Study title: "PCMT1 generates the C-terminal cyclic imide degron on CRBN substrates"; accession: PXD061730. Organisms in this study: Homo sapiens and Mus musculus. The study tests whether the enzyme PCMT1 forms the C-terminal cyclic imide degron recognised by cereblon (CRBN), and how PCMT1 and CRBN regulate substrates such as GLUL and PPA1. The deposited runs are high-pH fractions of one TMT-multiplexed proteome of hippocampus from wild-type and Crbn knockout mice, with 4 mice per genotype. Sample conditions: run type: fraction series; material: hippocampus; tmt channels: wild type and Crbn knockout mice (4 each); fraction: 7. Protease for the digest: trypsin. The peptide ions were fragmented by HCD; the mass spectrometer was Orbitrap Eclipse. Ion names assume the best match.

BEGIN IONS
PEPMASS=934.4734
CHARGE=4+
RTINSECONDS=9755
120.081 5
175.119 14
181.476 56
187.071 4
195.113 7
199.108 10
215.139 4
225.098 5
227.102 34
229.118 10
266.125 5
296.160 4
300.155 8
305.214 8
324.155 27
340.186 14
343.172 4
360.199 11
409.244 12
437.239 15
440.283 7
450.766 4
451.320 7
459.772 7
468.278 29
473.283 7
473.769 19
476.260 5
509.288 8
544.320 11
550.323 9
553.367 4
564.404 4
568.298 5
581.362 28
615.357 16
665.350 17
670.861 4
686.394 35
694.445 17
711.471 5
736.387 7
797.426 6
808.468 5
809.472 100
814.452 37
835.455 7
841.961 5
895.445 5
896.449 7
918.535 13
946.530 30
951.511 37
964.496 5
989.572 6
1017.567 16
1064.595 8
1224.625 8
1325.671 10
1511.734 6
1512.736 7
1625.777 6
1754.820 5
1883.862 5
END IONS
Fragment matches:
  175.12 y1 +R
  360.20 y3 +GQ
  473.28 y4 +L
  544.32 y5 +A
  615.36 y6 +A
  686.39 y7 +A
  814.45 y8 +Q
  951.51 y9 +H
  476.26 y9(2+)
  1064.60 y10 +L
  1224.63 y11 +C[+57.0215]
  1325.67 y12 +T
  1511.73 y14 +GE
  1625.78 y15 +N
  1754.82 y16 +E
  1883.86 y17 +E
  468.28 b1 +[+304.2071]-Y
  581.36 b2 +L
  694.45 b3 +L
  809.47 b4 +D
  946.53 b5 +H
  473.77 b5(2+)
  1017.57 b6 +A
  509.29 b6(2+)
  670.86 b9(2+) +PPE
  343.17 y3-NH3
  797.43 y8-NH3
  440.28 a1
  553.37 a2
  918.54 a5
  989.57 a6
  187.07 internal-DA
  195.11 internal-PP
  199.11 internal-PE-CO
  227.10 internal-PE
  229.12 internal-LD
  266.13 internal-HQ
  300.16 internal-LDA
  324.16 internal-PPE
  340.19 internal-PEI
  437.24 internal-PPEI
  550.32 internal-PPEIL
  568.30 internal-PEILD
  665.35 internal-PPEILD
  305.21 whole tag
  1512.74 y14 iso1
Interpretation: [+304.2071]-YLLDHAPPEILDAVEENGETC[+57.0215]LHQAAALGQR
P(correct): 0.99
Could also be: none
Modifications: a TMTpro tag on the N-terminus and carbamidomethylation on C21
Molecular formula: C156[13C]7H257N43[15N]2O53S
Theoretical neutral mass: 3733.8695 Da
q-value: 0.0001
Stretches of unproven order: P7-E9, I10-V14, G18-E19, G29-Q30